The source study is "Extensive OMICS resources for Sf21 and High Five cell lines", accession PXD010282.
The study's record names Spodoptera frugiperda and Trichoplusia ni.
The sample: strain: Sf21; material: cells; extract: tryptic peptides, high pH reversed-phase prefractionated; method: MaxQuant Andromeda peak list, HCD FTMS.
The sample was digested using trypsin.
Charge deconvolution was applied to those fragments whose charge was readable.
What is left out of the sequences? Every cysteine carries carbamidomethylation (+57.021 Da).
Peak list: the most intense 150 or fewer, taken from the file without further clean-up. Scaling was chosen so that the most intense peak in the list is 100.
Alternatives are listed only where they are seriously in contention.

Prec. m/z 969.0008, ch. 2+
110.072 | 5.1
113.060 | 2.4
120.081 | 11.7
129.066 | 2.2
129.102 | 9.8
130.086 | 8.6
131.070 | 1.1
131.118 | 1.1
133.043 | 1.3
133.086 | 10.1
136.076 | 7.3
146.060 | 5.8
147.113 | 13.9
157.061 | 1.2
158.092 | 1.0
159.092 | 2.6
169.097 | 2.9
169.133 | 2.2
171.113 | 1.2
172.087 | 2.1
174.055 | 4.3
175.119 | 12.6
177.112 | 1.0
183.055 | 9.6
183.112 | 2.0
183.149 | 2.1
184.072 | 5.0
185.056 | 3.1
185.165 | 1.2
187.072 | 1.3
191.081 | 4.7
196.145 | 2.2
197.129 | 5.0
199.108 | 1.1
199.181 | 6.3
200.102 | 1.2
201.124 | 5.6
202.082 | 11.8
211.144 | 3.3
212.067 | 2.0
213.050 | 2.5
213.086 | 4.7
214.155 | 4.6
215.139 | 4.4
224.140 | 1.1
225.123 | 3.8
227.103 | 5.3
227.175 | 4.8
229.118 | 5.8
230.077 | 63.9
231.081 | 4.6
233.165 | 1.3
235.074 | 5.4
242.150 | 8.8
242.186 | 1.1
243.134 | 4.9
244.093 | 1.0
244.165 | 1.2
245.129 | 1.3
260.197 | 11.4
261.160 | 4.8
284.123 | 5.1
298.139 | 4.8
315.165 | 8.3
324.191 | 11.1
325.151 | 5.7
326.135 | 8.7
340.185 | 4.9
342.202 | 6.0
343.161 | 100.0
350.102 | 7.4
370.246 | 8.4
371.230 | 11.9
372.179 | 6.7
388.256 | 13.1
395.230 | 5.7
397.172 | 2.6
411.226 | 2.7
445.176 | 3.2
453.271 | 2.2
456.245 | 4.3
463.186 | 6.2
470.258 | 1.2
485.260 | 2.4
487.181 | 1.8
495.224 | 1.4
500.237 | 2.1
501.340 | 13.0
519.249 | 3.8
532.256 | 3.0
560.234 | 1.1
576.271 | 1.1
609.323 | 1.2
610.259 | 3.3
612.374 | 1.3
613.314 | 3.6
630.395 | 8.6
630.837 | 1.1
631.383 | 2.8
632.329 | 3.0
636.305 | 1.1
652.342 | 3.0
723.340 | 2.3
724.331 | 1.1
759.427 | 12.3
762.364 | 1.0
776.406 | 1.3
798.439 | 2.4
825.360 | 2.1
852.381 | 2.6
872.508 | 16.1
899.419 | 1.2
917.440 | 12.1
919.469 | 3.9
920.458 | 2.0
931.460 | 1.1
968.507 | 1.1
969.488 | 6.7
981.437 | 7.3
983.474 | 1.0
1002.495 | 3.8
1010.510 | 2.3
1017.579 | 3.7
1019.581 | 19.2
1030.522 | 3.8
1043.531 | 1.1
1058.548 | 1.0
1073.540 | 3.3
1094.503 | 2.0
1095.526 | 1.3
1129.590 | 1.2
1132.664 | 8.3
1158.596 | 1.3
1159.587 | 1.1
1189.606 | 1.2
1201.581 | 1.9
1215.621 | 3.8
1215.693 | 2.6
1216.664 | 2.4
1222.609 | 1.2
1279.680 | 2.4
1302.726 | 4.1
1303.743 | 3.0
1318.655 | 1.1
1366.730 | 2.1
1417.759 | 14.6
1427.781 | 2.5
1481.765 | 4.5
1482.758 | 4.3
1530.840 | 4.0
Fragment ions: 120.081: immonium F; 129.102: y1-H2O; 130.086: y1-NH3; 147.113: y1; 199.181: internal-LI-CO; 201.124: internal-DL-CO; 202.082: a2; 212.067: b2-H2O; 213.050: b2-NH3; 214.155: internal-IQ-CO; 215.139: internal-LE-CO; 225.123: internal-LE-H2O; 227.175: internal-LI; 229.118: internal-DL; 230.077: b2; 231.081: b2 isotope; 233.165: internal-LF-CO; 235.074: internal-SM(ox); 242.150: internal-IQ; 242.186: y2-H2O; 243.134: internal-LE; 260.197: y2; 261.160: internal-LF; 315.165: a3; 325.151: b3-H2O; 326.135: b3-NH3; 342.202: internal-DLI; 343.161: b3; 350.102: internal-DSM(ox); 370.246: y3-H2O; 371.230: y3-NH3; 372.179: internal-LEE; 388.256: y3; 456.245: b4; 463.186: internal-IDSM(ox); 485.260: internal-LEEI; 495.224: internal-SM(ox)LF; 500.237: internal-EEIQ; 501.340: y4; 519.249: internal-FLEE; 612.374: y5-H2O; 759.427: y6; 872.508: y7; 1019.581: y8; 1132.664: y9; 1215.693: y10-CH4SO; 1302.726: y11-CH4SO; 1366.730: y11; 1417.759: y12-CH4SO; 1481.765: y12; 1482.758: y12 isotope; 1530.840: y13-CH4SO
Peptide call: NDLIDSM(ox)LFLEEIQIK, probability 0.99
Modifications: oxidation on M7; Formula: C86H141N19O29S; Mass error: +0.4 ppm; Intensity explained: 63%; Cleavages seen: 12 of 15; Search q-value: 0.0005; Source protein: N-terminal kinase-like protein (LOC118275286, A0A2H1W7J0); Protein positions: 273-288; Protein's organism: Spodoptera frugiperda; Order not shown by the fragments: N1-D2, S6-M7